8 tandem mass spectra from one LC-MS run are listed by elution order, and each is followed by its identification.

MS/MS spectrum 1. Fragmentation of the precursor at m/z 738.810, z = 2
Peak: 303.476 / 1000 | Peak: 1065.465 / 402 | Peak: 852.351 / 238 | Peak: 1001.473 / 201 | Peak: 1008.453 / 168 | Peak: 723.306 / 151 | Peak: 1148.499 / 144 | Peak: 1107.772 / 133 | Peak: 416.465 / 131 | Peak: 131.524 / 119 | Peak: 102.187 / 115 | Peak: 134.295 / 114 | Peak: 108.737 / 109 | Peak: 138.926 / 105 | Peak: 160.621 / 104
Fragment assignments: 723.306 (y6); 852.351 (y7); 1008.453 (y9); 1065.465 (y10); 1148.499 (y11-CH4SO)
Leading candidate: YTM[Oxidation]GGVENM[Oxidation]ESAR, 90%
PTMs: oxidation on M3 and oxidation on M9
Residues the ladder does not order: Y1-M3, G5-V6, N8-R13

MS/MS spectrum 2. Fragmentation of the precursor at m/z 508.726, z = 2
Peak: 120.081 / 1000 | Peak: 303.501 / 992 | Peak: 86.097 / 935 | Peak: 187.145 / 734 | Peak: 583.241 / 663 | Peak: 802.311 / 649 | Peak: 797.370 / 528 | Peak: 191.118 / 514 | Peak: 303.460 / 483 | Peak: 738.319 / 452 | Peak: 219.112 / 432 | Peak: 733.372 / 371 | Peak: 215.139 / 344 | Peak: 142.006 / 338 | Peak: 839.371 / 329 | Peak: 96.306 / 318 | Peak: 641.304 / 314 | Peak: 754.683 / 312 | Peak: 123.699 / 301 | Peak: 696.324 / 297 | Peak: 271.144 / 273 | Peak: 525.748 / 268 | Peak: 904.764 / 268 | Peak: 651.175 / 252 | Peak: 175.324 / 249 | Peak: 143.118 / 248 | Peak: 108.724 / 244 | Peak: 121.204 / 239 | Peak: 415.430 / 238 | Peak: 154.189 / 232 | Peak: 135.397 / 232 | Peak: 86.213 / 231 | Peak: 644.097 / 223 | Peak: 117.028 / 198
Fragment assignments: 86.097 (Imm-L/I); 187.145 (a2); 215.139 (b2); 641.304 (y5); 738.319 (y6-CH4SO); 802.311 (y6)
Leading candidate: LTC[+58.0055]SLM[+15.9949]M[+15.9949]K, 90%

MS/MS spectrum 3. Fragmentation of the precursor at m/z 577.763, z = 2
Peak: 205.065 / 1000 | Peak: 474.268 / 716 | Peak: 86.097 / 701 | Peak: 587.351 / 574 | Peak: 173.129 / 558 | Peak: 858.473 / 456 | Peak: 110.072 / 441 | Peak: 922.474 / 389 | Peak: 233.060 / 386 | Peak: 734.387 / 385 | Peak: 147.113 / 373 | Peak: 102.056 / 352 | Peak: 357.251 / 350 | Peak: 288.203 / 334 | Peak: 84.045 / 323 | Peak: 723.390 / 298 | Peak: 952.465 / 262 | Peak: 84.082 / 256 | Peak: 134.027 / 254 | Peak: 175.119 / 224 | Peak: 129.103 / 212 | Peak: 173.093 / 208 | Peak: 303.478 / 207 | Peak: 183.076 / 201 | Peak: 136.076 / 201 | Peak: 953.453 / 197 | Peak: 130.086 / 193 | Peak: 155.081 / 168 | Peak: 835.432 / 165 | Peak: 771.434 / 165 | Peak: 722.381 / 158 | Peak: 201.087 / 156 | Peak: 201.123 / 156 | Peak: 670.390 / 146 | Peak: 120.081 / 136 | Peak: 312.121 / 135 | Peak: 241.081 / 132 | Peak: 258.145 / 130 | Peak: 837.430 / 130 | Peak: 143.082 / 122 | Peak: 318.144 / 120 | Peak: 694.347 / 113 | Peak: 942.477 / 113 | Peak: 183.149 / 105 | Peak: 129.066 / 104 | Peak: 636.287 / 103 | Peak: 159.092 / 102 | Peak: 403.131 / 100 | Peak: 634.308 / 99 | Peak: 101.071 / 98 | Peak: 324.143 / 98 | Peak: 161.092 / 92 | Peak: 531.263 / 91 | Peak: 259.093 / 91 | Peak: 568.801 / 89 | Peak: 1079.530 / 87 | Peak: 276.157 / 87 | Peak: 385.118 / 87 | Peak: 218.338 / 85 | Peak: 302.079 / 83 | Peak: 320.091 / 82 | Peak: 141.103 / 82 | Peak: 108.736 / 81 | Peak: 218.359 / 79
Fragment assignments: 84.045 (Imm-E-H2O); 86.097 (Imm-L/I); 102.056 (Imm-E); 134.027 (a1); 175.119 (y1); 205.065 (a2); 233.060 (b2); 288.203 (y2); 302.079 (b3-H2O); 320.091 (b3); 403.131 (b4-H2O); 474.268 (y4); 587.351 (y5); 670.390 (y6-CH4SO); 734.387 (y6); 771.434 (y7-CH4SO); 835.432 (y7); 858.473 (y8-CH4SO); 922.474 (y8)
Leading candidate: C[+58.0055]ASTM[+15.9949]LGELR, 90%

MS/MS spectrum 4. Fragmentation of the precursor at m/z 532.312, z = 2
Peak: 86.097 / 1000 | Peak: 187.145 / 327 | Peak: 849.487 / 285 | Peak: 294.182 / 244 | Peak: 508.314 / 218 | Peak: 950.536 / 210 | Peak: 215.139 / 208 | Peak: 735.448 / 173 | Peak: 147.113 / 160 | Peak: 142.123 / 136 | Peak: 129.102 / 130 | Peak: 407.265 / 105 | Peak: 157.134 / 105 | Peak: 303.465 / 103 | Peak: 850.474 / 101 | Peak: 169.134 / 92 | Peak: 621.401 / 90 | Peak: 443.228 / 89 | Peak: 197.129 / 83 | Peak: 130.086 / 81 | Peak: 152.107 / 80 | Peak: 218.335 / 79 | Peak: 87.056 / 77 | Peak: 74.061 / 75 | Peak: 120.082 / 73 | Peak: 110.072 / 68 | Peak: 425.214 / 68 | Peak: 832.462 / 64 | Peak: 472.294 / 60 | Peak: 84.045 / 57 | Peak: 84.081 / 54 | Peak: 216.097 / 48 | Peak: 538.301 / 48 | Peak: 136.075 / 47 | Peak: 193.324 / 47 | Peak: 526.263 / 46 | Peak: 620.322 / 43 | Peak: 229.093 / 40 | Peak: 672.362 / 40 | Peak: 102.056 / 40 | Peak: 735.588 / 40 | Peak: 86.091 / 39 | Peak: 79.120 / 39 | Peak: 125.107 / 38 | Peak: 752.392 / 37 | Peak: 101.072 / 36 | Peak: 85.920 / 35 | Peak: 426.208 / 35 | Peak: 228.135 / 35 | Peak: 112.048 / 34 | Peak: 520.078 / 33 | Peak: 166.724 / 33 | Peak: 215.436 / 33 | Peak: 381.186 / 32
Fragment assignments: 74.061 (Imm-T); 84.081 (Imm-K-NH3); 86.097 (Imm-L/I); 87.056 (Imm-N); 120.082 (Imm-F); 129.102 (y1-H2O); 130.086 (y1-NH3); 147.113 (y1); 187.145 (a2); 197.129 (b2-H2O); 215.139 (b2); 216.097 (internal-TN); 228.135 (internal-NI); 229.093 (internal-NN); 294.182 (y2); 407.265 (y3); 425.214 (b4-H2O); 443.228 (b4); 508.314 (y4); 538.301 (b5-H2O); 621.401 (y5); 735.448 (y6); 832.462 (y7-NH3); 849.487 (y7); 950.536 (y8)
Leading candidate: LTNNITIFK, 99%
PTMs: none
Residues the ladder does not order: none

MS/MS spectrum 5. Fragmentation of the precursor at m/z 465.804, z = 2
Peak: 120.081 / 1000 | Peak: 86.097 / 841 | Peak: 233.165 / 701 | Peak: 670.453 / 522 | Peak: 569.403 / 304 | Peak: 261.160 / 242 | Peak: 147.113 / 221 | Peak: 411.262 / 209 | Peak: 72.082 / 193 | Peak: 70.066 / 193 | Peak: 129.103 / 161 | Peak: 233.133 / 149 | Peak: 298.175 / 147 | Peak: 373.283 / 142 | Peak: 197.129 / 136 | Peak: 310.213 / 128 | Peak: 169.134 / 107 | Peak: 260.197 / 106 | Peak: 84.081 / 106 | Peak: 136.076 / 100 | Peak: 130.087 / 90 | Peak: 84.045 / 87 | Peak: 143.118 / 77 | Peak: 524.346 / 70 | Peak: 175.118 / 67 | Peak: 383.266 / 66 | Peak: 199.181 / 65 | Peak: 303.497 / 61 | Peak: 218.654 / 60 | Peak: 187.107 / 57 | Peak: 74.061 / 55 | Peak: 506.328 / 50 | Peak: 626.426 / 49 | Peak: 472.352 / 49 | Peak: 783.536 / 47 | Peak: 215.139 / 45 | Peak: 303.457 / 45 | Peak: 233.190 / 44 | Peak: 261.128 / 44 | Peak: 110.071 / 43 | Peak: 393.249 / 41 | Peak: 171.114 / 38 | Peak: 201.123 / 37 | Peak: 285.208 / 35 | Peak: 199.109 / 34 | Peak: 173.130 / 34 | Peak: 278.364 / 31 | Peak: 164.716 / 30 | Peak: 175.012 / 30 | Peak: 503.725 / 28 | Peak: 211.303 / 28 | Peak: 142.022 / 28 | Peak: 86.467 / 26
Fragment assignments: 70.066 (Imm-P); 72.082 (Imm-V); 74.061 (Imm-T); 84.081 (Imm-K-NH3); 86.097 (Imm-L/I); 120.081 (Imm-F); 129.103 (y1-H2O); 130.087 (y1-NH3); 147.113 (y1); 169.134 (internal-PV-CO); 171.114 (internal-TP-CO); 197.129 (internal-PV); 199.109 (internal-TP); 215.139 (internal-LT); 233.165 (a2); 260.197 (y2); 261.160 (b2); 285.208 (y5^2); 298.175 (internal-TPV); 310.213 (internal-PVI); 373.283 (y3); 383.266 (y7-H2O^2); 411.262 (internal-LTPV); 472.352 (y4); 569.403 (y5); 670.453 (y6); 783.536 (y7)
Leading candidate: FLTPVILK, 99%
PTMs: none
Residues the ladder does not order: none

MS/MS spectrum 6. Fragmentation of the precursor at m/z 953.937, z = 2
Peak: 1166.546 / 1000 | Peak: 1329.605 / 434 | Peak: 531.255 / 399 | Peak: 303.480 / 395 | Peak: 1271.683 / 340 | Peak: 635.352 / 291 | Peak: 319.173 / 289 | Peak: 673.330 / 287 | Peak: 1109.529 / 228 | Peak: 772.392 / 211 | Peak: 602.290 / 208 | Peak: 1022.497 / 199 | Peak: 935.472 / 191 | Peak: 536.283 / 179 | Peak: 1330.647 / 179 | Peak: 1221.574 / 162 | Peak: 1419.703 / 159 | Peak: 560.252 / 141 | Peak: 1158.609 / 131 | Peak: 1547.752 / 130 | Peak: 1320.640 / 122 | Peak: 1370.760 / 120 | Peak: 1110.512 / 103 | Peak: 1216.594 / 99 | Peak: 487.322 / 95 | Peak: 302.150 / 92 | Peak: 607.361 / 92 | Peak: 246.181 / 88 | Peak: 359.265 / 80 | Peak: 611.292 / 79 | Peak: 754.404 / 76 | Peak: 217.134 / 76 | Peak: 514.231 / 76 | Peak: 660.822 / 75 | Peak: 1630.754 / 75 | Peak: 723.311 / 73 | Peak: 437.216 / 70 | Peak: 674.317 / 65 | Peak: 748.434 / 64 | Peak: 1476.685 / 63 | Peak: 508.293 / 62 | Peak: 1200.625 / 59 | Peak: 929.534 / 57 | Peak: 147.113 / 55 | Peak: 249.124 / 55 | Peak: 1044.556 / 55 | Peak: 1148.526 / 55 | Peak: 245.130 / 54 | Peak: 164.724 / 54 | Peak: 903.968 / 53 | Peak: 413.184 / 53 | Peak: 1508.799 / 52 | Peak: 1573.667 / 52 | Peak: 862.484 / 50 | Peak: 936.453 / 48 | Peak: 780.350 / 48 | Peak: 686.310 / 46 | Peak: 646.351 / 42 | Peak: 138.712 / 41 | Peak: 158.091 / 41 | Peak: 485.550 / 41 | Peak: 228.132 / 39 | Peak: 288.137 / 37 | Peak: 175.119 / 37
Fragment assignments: 158.091 (y1-NH3); 175.119 (y1); 217.134 (internal-PF-CO); 245.130 (internal-PF); 249.124 (a2); 302.150 (y3-NH3); 319.173 (y3); 413.184 (b4-H2O); 514.231 (y5-NH3); 531.255 (y5); 560.252 (b5-H2O); 602.290 (y6); 673.330 (y7); 723.311 (b6-H2O); 772.392 (y8); 780.350 (b7-H2O); 935.472 (y9); 1022.497 (y10); 1109.529 (y11); 1148.526 (y12-H2O); 1166.546 (y12); 1329.605 (y13); 1476.685 (y14); 1630.754 (y16)
Leading candidate: EFGPFYGSSYVAAPDGSR, 99%
PTMs: none
Residues the ladder does not order: E1-F2, G3-P4, P14-D15, G16-S17

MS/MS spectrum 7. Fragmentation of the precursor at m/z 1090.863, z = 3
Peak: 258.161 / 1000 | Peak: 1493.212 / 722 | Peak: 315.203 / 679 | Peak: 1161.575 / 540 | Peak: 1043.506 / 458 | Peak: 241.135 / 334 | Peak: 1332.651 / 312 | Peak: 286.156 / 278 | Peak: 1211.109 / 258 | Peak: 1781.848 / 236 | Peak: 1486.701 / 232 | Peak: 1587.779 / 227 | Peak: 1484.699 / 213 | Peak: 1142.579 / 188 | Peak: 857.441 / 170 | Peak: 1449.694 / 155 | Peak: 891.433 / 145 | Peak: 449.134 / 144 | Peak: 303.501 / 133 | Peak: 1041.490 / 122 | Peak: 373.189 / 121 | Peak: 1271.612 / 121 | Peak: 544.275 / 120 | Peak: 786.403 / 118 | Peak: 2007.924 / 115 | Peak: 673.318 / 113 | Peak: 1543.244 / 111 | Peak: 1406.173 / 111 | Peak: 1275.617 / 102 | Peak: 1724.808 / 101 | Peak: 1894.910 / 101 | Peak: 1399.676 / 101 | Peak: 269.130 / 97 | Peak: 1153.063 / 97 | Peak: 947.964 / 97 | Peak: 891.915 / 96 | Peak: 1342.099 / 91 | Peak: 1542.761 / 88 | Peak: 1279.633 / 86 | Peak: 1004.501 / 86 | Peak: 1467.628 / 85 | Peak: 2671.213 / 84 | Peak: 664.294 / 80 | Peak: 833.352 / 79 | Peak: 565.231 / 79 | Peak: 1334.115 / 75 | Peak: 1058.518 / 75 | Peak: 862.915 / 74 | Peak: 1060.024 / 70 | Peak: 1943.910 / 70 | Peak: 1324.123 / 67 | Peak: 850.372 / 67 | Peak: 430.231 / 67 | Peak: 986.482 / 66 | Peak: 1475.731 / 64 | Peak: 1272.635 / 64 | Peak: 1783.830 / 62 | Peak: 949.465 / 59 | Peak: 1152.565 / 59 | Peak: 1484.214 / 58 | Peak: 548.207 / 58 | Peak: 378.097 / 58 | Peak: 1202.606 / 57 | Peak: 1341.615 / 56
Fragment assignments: 258.161 (a2); 286.156 (b2); 315.203 (y3); 373.189 (b3); 430.231 (y4); 544.275 (y5); 673.318 (y6); 786.403 (y7); 833.352 (b7-NH3); 850.372 (b7); 857.441 (y8); 862.915 (y16^2); 891.433 (y17^2); 947.964 (y18^2); 986.482 (y9); 1004.501 (y19^2); 1043.506 (y10); 1060.024 (y20-NH3^2); 1142.579 (y11); 1152.565 (y22-H2O^2); 1153.063 (y22-NH3^2); 1161.575 (y22^2); 1202.606 (y23-NH3^2); 1211.109 (y23^2); 1271.612 (y12); 1275.617 (y24^2); 1324.123 (y25-NH3^2); 1332.651 (y25^2); 1399.676 (y13); 1406.173 (y26^2); 1449.694 (y27^2); 1484.214 (y28-H2O^2); 1484.699 (y28-NH3^2); 1486.701 (y14); 1493.212 (y28^2); 1542.761 (y29^2); 1587.779 (y15); 1724.808 (y16); 1781.848 (y17); 1894.910 (y18)
Leading candidate: WVSSFNEVGEQLLGHTSQEVGEALENDPAK, 90%
PTMs: none
Residues the ladder does not order: G9-Q11, P28-K30

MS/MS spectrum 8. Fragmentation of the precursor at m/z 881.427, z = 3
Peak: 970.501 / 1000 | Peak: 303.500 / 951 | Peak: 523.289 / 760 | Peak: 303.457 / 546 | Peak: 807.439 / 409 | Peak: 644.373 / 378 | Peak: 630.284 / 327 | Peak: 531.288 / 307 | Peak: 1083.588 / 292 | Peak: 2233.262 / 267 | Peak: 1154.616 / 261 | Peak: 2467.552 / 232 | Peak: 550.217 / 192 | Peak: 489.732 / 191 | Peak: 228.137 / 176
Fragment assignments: 228.137 (internal-LN); 523.289 (b5); 531.288 (y5); 644.373 (y6); 807.439 (y7); 970.501 (y8); 1083.588 (y9); 1154.616 (y10)
Leading candidate: [Gln->pyro-Glu]-QLLNAYADEAATEDAIYYLGEGLR, 90%
PTMs: cyclisation to pyroglutamate on the N-terminus
Residues the ladder does not order: Q1-A5, Y6-D14, G20-R24

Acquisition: This one is from Drosophila melanogaster. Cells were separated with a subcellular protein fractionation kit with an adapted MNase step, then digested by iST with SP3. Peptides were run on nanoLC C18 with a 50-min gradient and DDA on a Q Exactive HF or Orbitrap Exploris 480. Experimental condition: material: cultured cells; medium: Schneider's Drosophila medium; time: 48 h. Protease used: trypsin. Note that the data were acquired on Q Exactive HF with HCD fragmentation.